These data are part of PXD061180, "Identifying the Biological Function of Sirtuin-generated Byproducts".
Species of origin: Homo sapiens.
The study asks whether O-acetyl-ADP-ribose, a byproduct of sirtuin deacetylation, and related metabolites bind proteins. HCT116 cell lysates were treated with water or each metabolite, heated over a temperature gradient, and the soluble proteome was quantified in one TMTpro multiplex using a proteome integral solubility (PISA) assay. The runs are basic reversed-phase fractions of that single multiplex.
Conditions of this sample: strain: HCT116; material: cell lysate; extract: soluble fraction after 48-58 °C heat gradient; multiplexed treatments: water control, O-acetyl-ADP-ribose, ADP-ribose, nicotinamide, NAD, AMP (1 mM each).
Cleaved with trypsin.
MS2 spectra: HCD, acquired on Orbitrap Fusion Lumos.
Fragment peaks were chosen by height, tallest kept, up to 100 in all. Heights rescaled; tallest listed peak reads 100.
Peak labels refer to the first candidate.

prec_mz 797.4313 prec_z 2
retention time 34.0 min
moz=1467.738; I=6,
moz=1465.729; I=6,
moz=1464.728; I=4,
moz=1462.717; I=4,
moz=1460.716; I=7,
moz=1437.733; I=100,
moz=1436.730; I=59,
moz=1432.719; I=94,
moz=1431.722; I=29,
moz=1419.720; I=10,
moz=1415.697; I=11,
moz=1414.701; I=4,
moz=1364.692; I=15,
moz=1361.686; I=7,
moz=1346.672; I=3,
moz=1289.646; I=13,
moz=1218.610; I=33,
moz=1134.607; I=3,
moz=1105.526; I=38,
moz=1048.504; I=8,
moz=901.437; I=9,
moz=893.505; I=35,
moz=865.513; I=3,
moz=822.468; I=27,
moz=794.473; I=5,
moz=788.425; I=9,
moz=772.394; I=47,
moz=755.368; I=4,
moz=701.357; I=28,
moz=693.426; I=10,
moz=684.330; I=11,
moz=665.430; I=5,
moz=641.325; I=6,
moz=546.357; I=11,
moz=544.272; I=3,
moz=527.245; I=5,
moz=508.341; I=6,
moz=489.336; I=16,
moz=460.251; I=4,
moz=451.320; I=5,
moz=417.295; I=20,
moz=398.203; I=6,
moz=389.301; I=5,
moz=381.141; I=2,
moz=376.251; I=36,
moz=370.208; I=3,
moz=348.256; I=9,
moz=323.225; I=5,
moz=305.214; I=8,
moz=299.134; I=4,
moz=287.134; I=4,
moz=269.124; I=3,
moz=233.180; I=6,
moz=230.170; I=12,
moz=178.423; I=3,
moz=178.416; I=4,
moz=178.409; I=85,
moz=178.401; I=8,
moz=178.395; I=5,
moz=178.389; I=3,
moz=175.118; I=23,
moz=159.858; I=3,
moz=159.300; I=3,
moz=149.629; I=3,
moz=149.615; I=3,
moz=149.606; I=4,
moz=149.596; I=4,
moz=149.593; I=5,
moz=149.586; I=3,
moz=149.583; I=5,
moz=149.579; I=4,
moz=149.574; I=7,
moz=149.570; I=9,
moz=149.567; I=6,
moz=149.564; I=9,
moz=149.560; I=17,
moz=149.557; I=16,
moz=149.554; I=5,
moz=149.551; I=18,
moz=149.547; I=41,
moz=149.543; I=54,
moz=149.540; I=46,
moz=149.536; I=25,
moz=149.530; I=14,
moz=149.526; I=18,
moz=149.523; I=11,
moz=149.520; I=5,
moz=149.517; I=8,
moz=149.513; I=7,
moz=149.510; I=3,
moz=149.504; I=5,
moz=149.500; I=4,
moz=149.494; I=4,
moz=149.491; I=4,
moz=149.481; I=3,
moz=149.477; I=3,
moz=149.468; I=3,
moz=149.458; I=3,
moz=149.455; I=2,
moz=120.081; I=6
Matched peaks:
mz,ion
175.118,y1 +R
460.251,y4 +GVE
701.357,y7 +PGS
772.394,y8 +A
901.437,y9 +E
1048.504,y10 +F
1105.526,y11 +G
1218.610,y12 +L
376.251,b1 +[+304.2071]-A
489.336,b2 +L
546.357,b3 +G
693.426,b4 +F
822.468,b5 +E
893.505,b6 +A
1134.607,b9 +PGS
287.134,y2-NH3
684.330,y7-NH3
755.368,y8-NH3
348.256,a1
665.430,a4
794.473,a5
865.513,a6
788.425,p-H2O^2+
299.134,int(PGSG)
398.203,int(PGSGV)
527.245,int(PGSGVE)
120.081,immonium F
305.214,intact tag
Top hit: [+304.2071]-ALGFEAPGSGVER
Confidence: very strong
Alternatives: nothing close
Calculated mass: 1592.8483 Da; Precursor error: -0.2 ppm; Share of listed intensity explained: 30%; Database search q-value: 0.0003; Protein: m7GpppX diphosphatase (DCPS, Q96C86); Precursor neutral mass: 1592.848 Da; Residues the ladder does not order: P7-S9, G10-E12